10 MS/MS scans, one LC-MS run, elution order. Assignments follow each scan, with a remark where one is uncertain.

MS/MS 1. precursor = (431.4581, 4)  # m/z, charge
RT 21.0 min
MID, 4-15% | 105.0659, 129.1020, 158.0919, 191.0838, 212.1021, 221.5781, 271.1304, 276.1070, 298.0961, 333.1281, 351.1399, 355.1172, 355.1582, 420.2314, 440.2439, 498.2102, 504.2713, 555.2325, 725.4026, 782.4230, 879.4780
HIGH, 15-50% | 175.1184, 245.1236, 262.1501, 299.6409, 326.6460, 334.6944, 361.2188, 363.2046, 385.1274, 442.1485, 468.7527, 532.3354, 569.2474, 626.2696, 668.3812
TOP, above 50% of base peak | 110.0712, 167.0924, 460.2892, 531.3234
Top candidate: [Carbamidomethyl]-SC[Carbamidomethyl]HLAM[Oxidation]APNHAVVSR
Match probability: 0.55
Other candidates: SC[Carbamidomethyl]H[Carbamidomethyl]LAM[Oxidation]APNHAVVSR (prob. 0.15)
The doubt is over which residue is modified.
Measured neutral mass: 1721.803 Da
Ions assigned (first sequence):
110.0712 imm. H
158.0919 y1-NH3
175.1184 y1
212.1021 int. PN
221.5781 b3^2
245.1236 y2-NH3
262.1501 y2
298.0961 int. C[Carbamidomethyl]H
334.6944 y6^2
361.2188 y3
440.2439 y8^2
442.1485 b3
460.2892 y4
531.3234 y5
555.2325 b4
626.2696 b5
668.3812 y6
782.4230 y7
879.4780 y8

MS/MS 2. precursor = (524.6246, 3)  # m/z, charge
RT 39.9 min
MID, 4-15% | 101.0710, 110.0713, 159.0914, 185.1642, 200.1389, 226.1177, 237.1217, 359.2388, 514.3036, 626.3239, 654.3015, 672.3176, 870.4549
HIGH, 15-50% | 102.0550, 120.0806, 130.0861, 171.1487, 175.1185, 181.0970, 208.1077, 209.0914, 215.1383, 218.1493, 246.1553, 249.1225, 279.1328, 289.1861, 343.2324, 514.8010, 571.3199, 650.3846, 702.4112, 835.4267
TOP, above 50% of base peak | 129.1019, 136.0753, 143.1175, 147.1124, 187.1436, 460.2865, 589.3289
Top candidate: VVKLEN[Deamidated]GEIETIAR
Match probability: 0.80
Measured neutral mass: 1570.852 Da
Ions assigned:
102.0550 imm. E
171.1487 a2
175.1185 y1
246.1553 y2
359.2388 y3
460.2865 y4
571.3199 y5-H2O
589.3289 y5
702.4112 y6
870.4549 b8

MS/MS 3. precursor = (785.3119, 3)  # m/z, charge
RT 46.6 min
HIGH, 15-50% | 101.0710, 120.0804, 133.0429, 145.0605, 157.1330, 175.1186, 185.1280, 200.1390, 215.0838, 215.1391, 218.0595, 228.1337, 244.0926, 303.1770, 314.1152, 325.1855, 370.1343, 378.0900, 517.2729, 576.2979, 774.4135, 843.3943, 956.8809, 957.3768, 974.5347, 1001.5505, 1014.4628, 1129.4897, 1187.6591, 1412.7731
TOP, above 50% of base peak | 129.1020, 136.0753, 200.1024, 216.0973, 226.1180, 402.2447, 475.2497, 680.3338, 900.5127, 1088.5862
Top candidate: C[Pyro-carbamidomethyl]VAQC[Carbamidomethyl]GC[Carbamidomethyl]YDKDGNYYDVGAR
Match probability: 0.70
Measured neutral mass: 2352.914 Da
Ions assigned:
101.0710 imm. Q
133.0429 imm. C(cam)
136.0753 imm. Y
175.1186 y1
215.0838 a2
228.1337 int. VGA
303.1770 y3
314.1152 b3
378.0900 int. C[Carbamidomethyl]GC[Carbamidomethyl]
402.2447 y4
517.2729 y5
680.3338 y6
843.3943 y7
956.8809 y16^2
957.3768 y16^2 iso1
1014.4628 y9
1129.4897 y10

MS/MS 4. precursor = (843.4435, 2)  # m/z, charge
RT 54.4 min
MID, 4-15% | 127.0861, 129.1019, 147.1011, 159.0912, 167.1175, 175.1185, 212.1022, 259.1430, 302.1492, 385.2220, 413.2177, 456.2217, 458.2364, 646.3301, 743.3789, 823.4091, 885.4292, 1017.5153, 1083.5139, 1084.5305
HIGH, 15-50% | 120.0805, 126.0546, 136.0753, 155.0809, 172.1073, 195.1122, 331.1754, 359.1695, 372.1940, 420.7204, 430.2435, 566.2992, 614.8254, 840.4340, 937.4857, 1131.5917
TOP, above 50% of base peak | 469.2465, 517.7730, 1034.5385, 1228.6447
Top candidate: GPGFVPPPPPPPYGPGR
Match probability: 0.99
Molecular formula: C82H116N20O19
Mass error: -0.1 ppm
Measured neutral mass: 1684.872 Da
Peptide ends: one end was not made by the enzyme
Order not shown by the fragments: G1-P2, P12-G16
Ions assigned:
120.0805 imm. F
127.0861 a2
136.0753 imm. Y
155.0809 b2
167.1175 int. PP-CO
175.1185 y1
195.1122 int. PP
212.1022 b3
302.1492 int. PGF
331.1754 a4
359.1695 b4
420.7204 y8^2
430.2435 a5
458.2364 b5
469.2465 y9^2
517.7730 y10^2
566.2992 y11^2
614.8254 y12^2
646.3301 y6
743.3789 y7
823.4091 y8-NH3
840.4340 y8
937.4857 y9
1017.5153 y10-NH3
1034.5385 y10
1131.5917 y11
1228.6447 y12

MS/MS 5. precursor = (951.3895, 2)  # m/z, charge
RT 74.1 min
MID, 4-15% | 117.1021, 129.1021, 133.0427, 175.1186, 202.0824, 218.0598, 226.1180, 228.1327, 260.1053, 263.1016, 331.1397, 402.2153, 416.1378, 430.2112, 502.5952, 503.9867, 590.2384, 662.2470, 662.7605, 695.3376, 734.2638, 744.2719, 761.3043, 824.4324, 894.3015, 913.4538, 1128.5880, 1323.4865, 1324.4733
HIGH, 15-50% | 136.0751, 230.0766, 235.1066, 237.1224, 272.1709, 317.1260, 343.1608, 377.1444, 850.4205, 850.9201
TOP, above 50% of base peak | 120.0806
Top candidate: VC[Carbamidomethyl]GLC[Carbamidomethyl]GNFDDNAINDFA
Match probability: 0.90
Molecular formula: C79H116N22O29S2
Mass error: -4.0 ppm
Measured neutral mass: 1900.764 Da
Peptide ends: one end was not made by the enzyme
Order not shown by the fragments: V1-C2, G6-N7, F8-D15, F16-A17
Ions assigned:
120.0806 imm. F
133.0427 imm. C(cam)
237.1224 y2
260.1053 b2
317.1260 b3
331.1397 int. C[Carbamidomethyl]GL
343.1608 int. IND
377.1444 int. NFD
402.2153 a4
416.1378 int. DDNA
430.2112 b4
590.2384 b5
744.2719 b7-NH3
761.3043 b7

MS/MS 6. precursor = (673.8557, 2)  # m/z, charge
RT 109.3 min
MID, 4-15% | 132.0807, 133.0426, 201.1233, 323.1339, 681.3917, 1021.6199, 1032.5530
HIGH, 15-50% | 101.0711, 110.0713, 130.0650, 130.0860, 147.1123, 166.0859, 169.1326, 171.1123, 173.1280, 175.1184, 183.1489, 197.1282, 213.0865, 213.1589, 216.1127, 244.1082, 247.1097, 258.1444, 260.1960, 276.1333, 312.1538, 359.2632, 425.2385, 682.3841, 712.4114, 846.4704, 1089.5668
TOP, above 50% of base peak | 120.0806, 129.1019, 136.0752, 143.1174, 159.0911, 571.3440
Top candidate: SGIGWFQPDVLK
Match probability: 0.99
Molecular formula: C64H95N15O17
Mass error: -4.6 ppm
Measured neutral mass: 1345.697 Da
Peptide ends: one end was not made by the enzyme
Order not shown by the fragments: S1-I3, F6-Q7, P8-D9
Ions assigned:
101.0711 imm. Q
120.0806 imm. F
129.1019 y1-H2O
130.0860 y1-NH3
143.1174 int. GI-CO
147.1123 y1
159.0911 imm. W
171.1123 int. GI
213.0865 int. PD
213.1589 int. VL
216.1127 int. GW-CO
244.1082 int. GW
258.1444 b3
260.1960 y2
276.1333 int. FQ
312.1538 int. PDV
359.2632 y3
425.2385 int. PDVL
571.3440 y5
681.3917 y6-H2O
846.4704 y7
1032.5530 y8
1089.5668 y9

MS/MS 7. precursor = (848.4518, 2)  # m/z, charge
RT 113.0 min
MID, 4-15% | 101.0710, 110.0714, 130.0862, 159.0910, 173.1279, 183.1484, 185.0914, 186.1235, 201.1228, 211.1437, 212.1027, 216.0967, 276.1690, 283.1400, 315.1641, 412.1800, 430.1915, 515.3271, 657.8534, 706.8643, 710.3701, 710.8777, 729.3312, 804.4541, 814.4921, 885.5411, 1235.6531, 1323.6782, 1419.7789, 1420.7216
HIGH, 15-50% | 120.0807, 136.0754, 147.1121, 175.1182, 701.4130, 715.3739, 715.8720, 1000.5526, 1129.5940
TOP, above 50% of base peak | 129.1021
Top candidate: KFPSGTFEQ[Deamidated]VSQLVK
Match probability: 0.25
Other candidates: KFPSGTFEQVSQ[Deamidated]LVK (prob. 0.25)
The doubt is over which residue is modified.
Measured neutral mass: 1694.889 Da
Ions assigned (first sequence):
101.0710 imm. Q
120.0807 imm. F
129.1021 y1-H2O
130.0862 y1-NH3
147.1121 y1
276.1690 b2
710.8777 y13^2
1323.6782 y12
1420.7216 y13

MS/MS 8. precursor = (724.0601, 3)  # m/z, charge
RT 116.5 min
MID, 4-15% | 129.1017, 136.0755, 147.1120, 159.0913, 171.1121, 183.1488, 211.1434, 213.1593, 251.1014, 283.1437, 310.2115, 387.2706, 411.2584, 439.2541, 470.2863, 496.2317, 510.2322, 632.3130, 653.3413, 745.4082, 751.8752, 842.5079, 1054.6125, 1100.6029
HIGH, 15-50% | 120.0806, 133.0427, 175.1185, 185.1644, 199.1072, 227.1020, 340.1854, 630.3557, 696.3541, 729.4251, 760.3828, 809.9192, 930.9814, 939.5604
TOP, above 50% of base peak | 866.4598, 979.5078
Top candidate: no confident match
Measured neutral mass: 2169.158 Da

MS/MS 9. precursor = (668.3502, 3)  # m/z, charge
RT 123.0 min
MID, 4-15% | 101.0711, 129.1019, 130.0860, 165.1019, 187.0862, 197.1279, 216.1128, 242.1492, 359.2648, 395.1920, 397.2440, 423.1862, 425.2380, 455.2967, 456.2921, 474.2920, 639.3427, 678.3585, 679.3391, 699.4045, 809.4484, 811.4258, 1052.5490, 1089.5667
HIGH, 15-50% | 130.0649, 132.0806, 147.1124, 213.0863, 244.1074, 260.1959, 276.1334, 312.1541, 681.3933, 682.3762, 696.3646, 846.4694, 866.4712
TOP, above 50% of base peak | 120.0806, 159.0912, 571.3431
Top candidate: IQLM[Carbamidomethyl]NSGIGWFQPDVLK
Match probability: 0.45
Measured neutral mass: 2002.029 Da
Ions assigned:
101.0711 imm. Q
120.0806 imm. F
129.1019 y1-H2O
130.0860 y1-NH3
147.1124 y1
159.0912 imm. W
213.0863 int. PD
216.1128 int. GW-CO
242.1492 b2
244.1074 int. GW
260.1959 y2
276.1334 int. FQ
312.1541 int. PDV
359.2648 y3
425.2380 int. PDVL
474.2920 y4
571.3431 y5
681.3933 y6-H2O
682.3762 y6-NH3
699.4045 y6
846.4694 y7
1089.5667 y9

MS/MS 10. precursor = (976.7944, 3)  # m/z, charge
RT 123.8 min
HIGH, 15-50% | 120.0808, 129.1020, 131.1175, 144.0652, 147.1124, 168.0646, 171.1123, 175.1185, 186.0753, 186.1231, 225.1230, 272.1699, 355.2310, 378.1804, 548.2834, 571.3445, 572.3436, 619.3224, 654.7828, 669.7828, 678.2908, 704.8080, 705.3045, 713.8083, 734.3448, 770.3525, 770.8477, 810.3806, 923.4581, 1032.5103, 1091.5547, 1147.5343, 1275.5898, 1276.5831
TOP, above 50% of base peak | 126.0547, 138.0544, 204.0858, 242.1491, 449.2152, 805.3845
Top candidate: TPGAVNAC[Carbamidomethyl]HLSC[Carbamidomethyl]SALLQDNIADAVAC[Carbamidomethyl]AK as its M+1 isotope
Match probability: 0.85
Molecular formula: C120H199N37O42S3
Measured neutral mass: 2927.361 Da (M+1 peak)
Order not shown by the fragments: T1-S13, N19-I20, C26-A27
Ions assigned:
129.1020 y1-H2O
147.1124 y1
171.1123 a2
242.1491 int. LQ
355.2310 int. LLQ
378.1804 y3
449.2152 y4
548.2834 y5
619.3224 y6
669.7828 b13-NH3^2
678.2908 b13^2
704.8080 b14-H2O^2
705.3045 b14-NH3^2
713.8083 b14^2
734.3448 y7
770.3525 b15^2
770.8477 b15^2 iso1
805.3845 y8
1032.5103 y10
1147.5343 y11
1275.5898 y12
1276.5831 y12 iso1

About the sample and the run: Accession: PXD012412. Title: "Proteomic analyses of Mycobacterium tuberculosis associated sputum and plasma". The study's record names Mycobacterium tuberculosis and Homo sapiens. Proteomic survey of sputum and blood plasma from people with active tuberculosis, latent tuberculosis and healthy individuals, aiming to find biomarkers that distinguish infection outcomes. Sample details: extract: FASP tryptic digest. The digestion used trypsin. Measured on Q Exactive (HCD).